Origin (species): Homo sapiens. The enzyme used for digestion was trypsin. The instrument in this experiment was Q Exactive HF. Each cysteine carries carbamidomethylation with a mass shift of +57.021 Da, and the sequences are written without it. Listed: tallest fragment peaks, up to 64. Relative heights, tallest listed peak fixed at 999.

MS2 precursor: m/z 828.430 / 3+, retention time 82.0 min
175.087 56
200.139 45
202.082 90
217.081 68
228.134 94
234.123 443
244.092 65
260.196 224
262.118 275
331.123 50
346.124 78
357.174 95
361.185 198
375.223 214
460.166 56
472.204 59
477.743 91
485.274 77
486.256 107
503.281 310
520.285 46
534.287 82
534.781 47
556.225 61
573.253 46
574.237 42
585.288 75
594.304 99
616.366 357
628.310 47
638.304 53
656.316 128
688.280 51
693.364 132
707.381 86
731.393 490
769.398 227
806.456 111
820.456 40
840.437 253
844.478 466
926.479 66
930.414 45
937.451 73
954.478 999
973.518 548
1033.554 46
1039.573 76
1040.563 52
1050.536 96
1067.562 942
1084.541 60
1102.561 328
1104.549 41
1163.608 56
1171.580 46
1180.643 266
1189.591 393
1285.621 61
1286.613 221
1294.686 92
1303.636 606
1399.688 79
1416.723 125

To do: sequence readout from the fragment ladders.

Taking the precursor at m/z 828.430 with its charge of 3+, we get a neutral mass of 2482.268 Da.

The y series goes from the C-terminus, and its starting value is water plus a proton (19.018):
y2 260.196: +241.178 = a gap consistent with K + L/I
y3 375.223: +115.027 = D
y4 503.281: +128.058 = Q
y5 616.366: +113.085 = L/I
y6 731.393: +115.027 = D
y7 844.478: +113.085 = L/I
y8 973.518: +129.040 = E
y9 1102.561: +129.043 = E
y10 1189.591: +87.030 = S
y11 1303.636: +114.045 = N
y12 1416.723: +113.087 = L/I
From the last y ion up to MH+: 1066.55 = a stretch of undetermined residues

b series, reading in from the N-terminus, initial value a proton (1.007):
b2 262.118: +261.111 = a gap consistent with F + N
b3 361.185: +99.067 = V
b? 656.316: +295.131 = a stretch of undetermined residues
b? 769.398: +113.082 = L/I
b? 840.437: +71.039 = A
b? 954.478: +114.041 = N
b? 1067.562: +113.084 = L/I
b? 1180.643: +113.081 = L/I
b? 1294.686: +114.043 = N

Partial sequence: {261.111}V{295.131}LANLLNSEELDLQD{241.178}. I and L are not distinguished.

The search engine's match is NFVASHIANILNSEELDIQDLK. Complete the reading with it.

The gap of 261.111 is NF, calculated 261.111.
The gap of 295.131 is ASH, calculated 295.128.
The gap of 241.178 is LK, calculated 241.179.
Calculated mass 2482.270 Da; observed 2482.268 Da.

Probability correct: 99%
Ions assigned: internal NI-CO (200.14); internal NS (202.08); internal SE (217.08); internal NI (228.13); a2 (234.12); internal QD (244.09); y2 (260.20); b2 (262.12); internal NSE (331.12); internal SEE (346.12); internal DIQ (357.17); b3 (361.19); y3 (375.22); internal NSEE (460.17); internal DIQD (472.20); b9++ (477.74); y4-H2O (485.27); y4-NH3 (486.26); y4 (503.28); b10++ (534.29); y5 (616.37); b6-H2O (638.30); b6 (656.32); y6 (731.39); b7 (769.40); b8 (840.44); y7 (844.48); a9 (926.48); b9-NH3 (937.45); b9 (954.48); y8 (973.52); a10 (1039.57); b10-NH3 (1050.54); b10 (1067.56); y9-H2O (1084.54); y9 (1102.56); y10-H2O (1171.58); b11 (1180.64); y10 (1189.59); y11-H2O (1285.62); y11-NH3 (1286.61); b12 (1294.69); y11 (1303.64); y12-NH3 (1399.69); y12 (1416.72)